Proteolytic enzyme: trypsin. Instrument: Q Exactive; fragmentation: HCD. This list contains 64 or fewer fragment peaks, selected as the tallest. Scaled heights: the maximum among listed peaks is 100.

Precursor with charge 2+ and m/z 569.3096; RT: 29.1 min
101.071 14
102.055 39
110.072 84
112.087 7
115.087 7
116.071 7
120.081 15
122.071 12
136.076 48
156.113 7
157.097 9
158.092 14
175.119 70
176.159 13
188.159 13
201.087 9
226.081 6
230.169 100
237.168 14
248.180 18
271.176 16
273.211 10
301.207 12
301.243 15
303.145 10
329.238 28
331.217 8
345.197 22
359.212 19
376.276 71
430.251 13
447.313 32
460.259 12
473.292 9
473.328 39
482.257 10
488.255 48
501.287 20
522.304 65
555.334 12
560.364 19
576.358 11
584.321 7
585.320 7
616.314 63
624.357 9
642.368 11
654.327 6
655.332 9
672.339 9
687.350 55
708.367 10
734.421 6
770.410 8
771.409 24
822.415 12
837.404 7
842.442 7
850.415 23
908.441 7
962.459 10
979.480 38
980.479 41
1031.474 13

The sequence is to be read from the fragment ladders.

Taking the precursor at m/z 569.3096 with its charge of 2+, we get a neutral mass of 1136.605 Da.

Here is the y series, read from the C-terminus and starting from water plus a proton (19.018):
y1 175.119: +156.101 = R
y? 522.304: +347.185 = unidentified residues
y? 708.367: +186.063 = a gap (could be W, or A + D, or E + G, in either order)
y? 837.404: +129.037 = E
Delta (MH+ - last y): 300.21 = A with the terminal +229.16

The b ions, taken from the N-terminus, build up from a proton (1.007):
b1 301.207: +300.200 = A with the terminal +229.16
b2 430.251: +129.044 = E
b3 501.287: +71.036 = A
b4 616.314: +115.027 = D
b5 687.350: +71.036 = A
b6 850.415: +163.065 = Y
Whole peptide (MH+, less water) minus the last b ion: 269.19 = a gap (could be L/I + R, in either order)

From b 850.415, y 175.119 and the neutral mass: 113.09 = L/I

The sequence assigned to this spectrum is (+229.16)-AEADAYIR, and its computed mass is 1136.603 Da. Note that the steps do not separate L from I.

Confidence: firm, 99%
Labelled peaks:
y1 175.119
y4 522.304
y6 708.367
y7 837.404
b1 301.207
b2 430.251
b3 501.287
b4 616.314
b5 687.350
b6 850.415
y1-NH3 158.092
y2-NH3 271.176
a1 273.211
a3 473.292
a6 822.415
immonium E 102.055
immonium R-NH3 112.087
immonium Y 136.076
cleaved tag 230.169